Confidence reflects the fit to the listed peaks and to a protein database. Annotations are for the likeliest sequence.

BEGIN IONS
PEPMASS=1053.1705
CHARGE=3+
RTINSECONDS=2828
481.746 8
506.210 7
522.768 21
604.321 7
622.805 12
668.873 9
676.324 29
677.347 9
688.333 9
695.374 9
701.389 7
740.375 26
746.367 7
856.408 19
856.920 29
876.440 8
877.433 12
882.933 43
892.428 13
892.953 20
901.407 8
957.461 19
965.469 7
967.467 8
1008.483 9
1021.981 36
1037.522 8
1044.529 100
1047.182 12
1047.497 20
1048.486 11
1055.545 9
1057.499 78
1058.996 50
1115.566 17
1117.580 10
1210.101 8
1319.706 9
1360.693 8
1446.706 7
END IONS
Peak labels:
676.324	y6
876.440	y8
1044.529	y10
522.768	y10++
1115.566	y11
622.805	y12++
688.333	y13++
1446.706	y14
1210.101	y22++
965.469	b8
1319.706	b11
740.375	b12++
856.408	b14++
957.461	b16++
1021.981	b17++
1057.499	b18++
882.933	b15-H2O++
1048.486	b18-H2O++
1047.182	prec-H2O+++
1047.497	prec-NH3+++
506.210	internal LC(+57.02)MT
ID: DMIQNHLLQILC(+57.02)MTAMEAPASLSADDIR
Match confidence: probable, 90%
Not ruled out: none found
Mods: carbamidomethylation on C12; Monoisotopic mass: 3156.5076 Da; Precursor mass error: -5.7 ppm; Share of listed intensity explained: 68%; Measured neutral mass: 3156.490 Da; Stretches of unproven order: D1-H6, Q9-L11, M13-T14, P19-A20, S21-L22, S23-R28

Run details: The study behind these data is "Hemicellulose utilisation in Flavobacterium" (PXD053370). In terms of species, the sample is from Flavobacterium sp. F52. Conditions of this sample: strain: DSM2064 (UW101); material: whole cells; medium: minimal A medium with glucose. Protease used: trypsin. The instrument was Orbitrap Fusion.